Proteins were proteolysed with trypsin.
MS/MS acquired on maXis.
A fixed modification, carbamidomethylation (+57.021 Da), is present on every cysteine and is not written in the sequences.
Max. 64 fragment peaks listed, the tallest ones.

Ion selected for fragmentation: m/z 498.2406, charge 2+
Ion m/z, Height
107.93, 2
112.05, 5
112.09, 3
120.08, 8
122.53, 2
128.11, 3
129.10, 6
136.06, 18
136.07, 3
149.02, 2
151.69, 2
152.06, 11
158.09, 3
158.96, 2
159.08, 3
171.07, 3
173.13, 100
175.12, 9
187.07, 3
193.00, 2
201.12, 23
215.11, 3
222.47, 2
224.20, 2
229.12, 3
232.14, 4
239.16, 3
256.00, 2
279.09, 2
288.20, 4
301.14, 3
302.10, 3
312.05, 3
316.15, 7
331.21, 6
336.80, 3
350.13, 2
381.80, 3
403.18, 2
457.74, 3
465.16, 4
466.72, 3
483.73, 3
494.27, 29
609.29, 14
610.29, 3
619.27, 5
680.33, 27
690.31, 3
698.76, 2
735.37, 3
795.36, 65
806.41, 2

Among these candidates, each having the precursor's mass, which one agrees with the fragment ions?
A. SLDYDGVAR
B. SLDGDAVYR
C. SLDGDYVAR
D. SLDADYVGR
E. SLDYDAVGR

(D)

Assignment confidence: 99%
Explained peaks: 112.09 Imm-R-17, 136.07 Imm-Y, 158.09 y1-17, 159.08 int(DA-28), 173.13 a2, 175.12 y1, 187.07 int(DA), 201.12 b2, 215.11 y2-17, 229.12 int(LD), 232.14 y2, 279.09 int(DY), 302.10 int(DAD), 316.15 b3, 331.21 y3, 350.13 int(ADY), 465.16 int(DADY), 494.27 y4, 609.29 y5, 680.33 y6, 795.36 y7